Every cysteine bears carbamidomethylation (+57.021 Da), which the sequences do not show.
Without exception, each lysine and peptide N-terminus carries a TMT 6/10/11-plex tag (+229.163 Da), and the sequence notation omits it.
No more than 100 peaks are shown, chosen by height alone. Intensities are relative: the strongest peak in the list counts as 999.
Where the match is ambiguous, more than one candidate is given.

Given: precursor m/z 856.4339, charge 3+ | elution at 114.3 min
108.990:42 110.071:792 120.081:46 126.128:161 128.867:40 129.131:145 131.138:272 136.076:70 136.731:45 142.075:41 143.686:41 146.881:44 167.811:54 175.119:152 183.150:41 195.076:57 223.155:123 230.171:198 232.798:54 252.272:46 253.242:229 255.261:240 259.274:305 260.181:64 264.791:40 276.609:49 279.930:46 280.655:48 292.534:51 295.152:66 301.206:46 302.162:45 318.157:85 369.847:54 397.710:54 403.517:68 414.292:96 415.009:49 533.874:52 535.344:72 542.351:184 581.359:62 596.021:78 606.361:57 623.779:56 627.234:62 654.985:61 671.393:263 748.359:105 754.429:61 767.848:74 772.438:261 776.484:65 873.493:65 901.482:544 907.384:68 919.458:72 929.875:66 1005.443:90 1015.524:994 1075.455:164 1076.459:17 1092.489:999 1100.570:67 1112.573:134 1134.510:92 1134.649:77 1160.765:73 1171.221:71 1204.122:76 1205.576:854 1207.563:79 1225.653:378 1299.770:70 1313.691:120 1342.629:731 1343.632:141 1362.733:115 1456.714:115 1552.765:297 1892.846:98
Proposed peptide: ALQETENPLHISQECLYHR [99%]
PTMs: only the fixed ones
Chemical formula: C108[13C]4H176N31[15N]O35S
Monoisotopic mass: 2566.2801 Da
Error: -0.1 ppm
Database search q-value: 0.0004
Protein match: Tektin (MGAL_10B026084, A0A8B6GHQ1)
Neutral mass: 2566.280 Da
What each peak is: [(1092.489, "y8"), (1015.524, "b7"), (1205.576, "y9"), (110.071, "immonium H"), (1342.629, "y10"), (901.482, "b6"), (1225.653, "b9"), (1552.765, "y12"), (131.138, "reporter ion"), (671.393, "b4"), (772.438, "b5"), (230.171, "intact tag"), (542.351, "b3"), (1075.455, "y8-NH3"), (126.128, "reporter ion"), (175.119, "y1"), (129.131, "reporter ion"), (1343.632, "y10 iso1"), (1112.573, "b8"), (1362.733, "b10"), (748.359, "y5"), (414.292, "b2"), (1005.443, "y7"), (136.076, "immonium Y"), (295.152, "y2-NH3"), (873.493, "a6"), (754.429, "b5-H2O"), (301.206, "b1"), (1076.459, "y8-NH3 iso1")]

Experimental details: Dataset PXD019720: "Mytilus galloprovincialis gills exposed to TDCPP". The sample was sourced from Mytilus galloprovincialis. Cleavage enzyme: trypsin. The instrument used was LTQ Orbitrap Elite.